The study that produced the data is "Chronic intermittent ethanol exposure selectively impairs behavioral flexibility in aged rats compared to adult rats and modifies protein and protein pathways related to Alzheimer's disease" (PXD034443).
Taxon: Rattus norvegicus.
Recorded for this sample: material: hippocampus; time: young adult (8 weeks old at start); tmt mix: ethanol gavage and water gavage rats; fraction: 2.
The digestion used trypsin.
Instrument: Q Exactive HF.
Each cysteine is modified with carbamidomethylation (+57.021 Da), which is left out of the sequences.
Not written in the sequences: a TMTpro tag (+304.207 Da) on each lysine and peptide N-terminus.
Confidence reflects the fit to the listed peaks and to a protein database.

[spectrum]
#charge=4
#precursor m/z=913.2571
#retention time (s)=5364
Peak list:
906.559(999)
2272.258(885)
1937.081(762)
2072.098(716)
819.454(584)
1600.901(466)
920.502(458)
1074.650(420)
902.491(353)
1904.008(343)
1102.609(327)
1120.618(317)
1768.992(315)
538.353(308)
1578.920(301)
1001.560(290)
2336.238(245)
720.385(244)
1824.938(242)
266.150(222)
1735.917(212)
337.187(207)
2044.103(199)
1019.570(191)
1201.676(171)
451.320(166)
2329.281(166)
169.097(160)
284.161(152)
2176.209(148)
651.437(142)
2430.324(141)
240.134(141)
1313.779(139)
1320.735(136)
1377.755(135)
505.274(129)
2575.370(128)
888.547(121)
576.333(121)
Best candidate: unidentified